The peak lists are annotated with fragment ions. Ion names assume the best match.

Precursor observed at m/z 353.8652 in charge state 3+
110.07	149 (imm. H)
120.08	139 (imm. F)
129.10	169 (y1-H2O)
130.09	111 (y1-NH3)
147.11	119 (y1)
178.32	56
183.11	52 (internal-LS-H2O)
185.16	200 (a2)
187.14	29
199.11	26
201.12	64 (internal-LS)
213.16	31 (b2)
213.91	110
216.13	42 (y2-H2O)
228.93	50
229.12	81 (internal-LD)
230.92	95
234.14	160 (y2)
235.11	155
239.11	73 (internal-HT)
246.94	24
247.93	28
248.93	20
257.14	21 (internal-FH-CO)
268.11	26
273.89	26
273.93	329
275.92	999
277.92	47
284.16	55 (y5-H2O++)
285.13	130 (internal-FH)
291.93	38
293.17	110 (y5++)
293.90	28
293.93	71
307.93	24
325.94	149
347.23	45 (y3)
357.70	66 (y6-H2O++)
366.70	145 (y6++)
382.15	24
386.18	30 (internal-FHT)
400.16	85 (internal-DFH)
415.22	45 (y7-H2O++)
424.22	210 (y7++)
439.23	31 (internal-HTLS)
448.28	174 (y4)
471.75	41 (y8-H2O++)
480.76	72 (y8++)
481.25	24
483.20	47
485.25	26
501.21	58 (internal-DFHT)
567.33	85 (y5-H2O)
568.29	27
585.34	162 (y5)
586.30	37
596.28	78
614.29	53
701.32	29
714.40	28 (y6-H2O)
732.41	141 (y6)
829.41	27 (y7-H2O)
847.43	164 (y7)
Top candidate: VLDFHTLSK
Estimated confidence: firm
Molecular formula: C49H78N12O14
Calculated monoisotopic mass: 1058.5760 Da
Explained intensity: 55%
Measured neutral mass: 1058.574 Da
Stretches of unproven order: none

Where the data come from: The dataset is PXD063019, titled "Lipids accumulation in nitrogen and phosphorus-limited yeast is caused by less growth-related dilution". The study's record names Yarrowia lipolytica and Rhodotorula toruloides. Recorded for this sample: strain: IFO0880; material: cells; method: label-free data-dependent acquisition, Orbitrap Fusion Lumos. Digestion of the proteins employed trypsin. Ion dissociation was performed by HCD.